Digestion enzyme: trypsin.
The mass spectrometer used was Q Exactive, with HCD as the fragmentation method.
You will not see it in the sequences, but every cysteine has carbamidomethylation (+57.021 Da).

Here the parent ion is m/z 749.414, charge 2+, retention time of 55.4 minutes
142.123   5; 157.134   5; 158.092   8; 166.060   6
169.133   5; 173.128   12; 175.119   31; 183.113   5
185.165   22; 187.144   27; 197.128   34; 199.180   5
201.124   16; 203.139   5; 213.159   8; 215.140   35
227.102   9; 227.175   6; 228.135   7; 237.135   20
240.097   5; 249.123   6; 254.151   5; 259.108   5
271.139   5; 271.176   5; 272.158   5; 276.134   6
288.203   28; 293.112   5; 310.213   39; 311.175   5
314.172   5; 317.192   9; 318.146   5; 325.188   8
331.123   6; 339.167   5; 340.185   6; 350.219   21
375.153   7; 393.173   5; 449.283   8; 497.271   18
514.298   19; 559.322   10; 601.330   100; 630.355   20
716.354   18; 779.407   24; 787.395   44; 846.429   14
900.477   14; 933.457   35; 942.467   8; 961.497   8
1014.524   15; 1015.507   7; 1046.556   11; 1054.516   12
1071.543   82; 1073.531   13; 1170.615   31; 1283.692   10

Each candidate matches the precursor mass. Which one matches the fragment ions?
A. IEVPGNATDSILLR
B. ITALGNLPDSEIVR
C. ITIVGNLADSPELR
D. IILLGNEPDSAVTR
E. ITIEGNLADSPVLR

Pick C, ITIVGNLADSPELR. Matched b and y ions by option: 2 for A, 3 for B, 12 for C, 2 for D and 6 for E.

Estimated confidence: confident
Fragment assignments:
* 601.330 = y5
* 1071.543 = y10
* 787.395 = y7
* 310.213 = b3-H2O
* 215.140 = b2
* 197.128 = b2-H2O
* 175.119 = y1
* 1170.615 = y11
* 288.203 = y2
* 187.144 = a2
* 185.165 = int(IV-CO)
* 514.298 = y4
* 497.271 = y4-NH3
* 716.354 = y6
* 1014.524 = y9
* 900.477 = y8
* 1054.516 = y10-NH3
* 1283.692 = y12
* 227.102 = int(PE)
* 158.092 = y1-NH3
* 213.159 = int(IV)
* 228.135 = int(NL)
* 340.185 = int(PEL)
* 271.176 = y2-NH3
* 271.139 = int(VGN)